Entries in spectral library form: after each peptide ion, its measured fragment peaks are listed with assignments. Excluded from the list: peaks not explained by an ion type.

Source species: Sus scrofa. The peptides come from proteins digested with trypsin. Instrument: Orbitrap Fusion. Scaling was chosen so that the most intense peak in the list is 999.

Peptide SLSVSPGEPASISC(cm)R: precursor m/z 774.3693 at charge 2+
"159.113","35" int(SV-CO)
"173.128","149" a2
"175.119","42" y1
"187.107","50" int(SV)
"201.124","125" b2
"256.129","39" int(PAS)
"270.145","230" b3-H2O
"274.140","77" int(SVS)
"284.125","77" int(PGE)
"288.156","105" b3
"369.215","92" b4-H2O
"371.157","59" int(SPGE)
"423.168","55" y3
"456.248","51" b5-H2O
"474.257","51" b5
"537.751","182" y10²⁺
"581.268","79" y11²⁺
"623.290","66" y5
"739.361","33" b8-H2O
"791.376","569" y7
"920.420","34" y8
"977.440","140" y9
"1074.492","999" y10
"1143.513","40" y11-H2O
"1161.527","494" y11
"1260.602","109" y12
"1347.618","65" y13
Chance of being right: 99%

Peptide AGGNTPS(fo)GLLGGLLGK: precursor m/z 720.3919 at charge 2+
"129.067","32" b2
"129.103","42" y1-H2O
"147.114","37" y1
"172.073","31" int(GN)
"186.125","23" y2-H2O
"204.136","145" y2
"216.099","42" int(NT)
"228.135","28" int(LGG)
"229.094","49" int(GGN)
"255.111","69" int(GNT-H2O)
"273.121","41" int(GNT)
"300.132","82" b4
"317.221","87" y3
"330.143","27" int(GGNT)
"341.221","27" int(GLLG)
"373.186","27" a5
"383.171","117" b5-H2O
"384.155","92" b5-NH3
"401.181","134" b5
"430.305","27" y4
"487.327","46" y5
"496.278","23" int(PS(fo)GLL)
"520.315","105" y11²⁺
"544.349","192" y6
"561.834","32" y12-H2O²⁺
"570.839","33" y12²⁺
"618.855","42" y13-H2O²⁺
"657.434","146" y7
"675.877","28" y15-H2O²⁺
"676.372","37" y15-NH3²⁺
"711.395","74" precursor-H2O²⁺
"711.892","102" precursor-NH3²⁺
"827.540","68" y9
"924.554","46" y10-H2O
"942.565","74" y10
"1021.610","27" y11-H2O
"1039.618","999" y11
"1140.665","92" y12
Chance of being right: 90%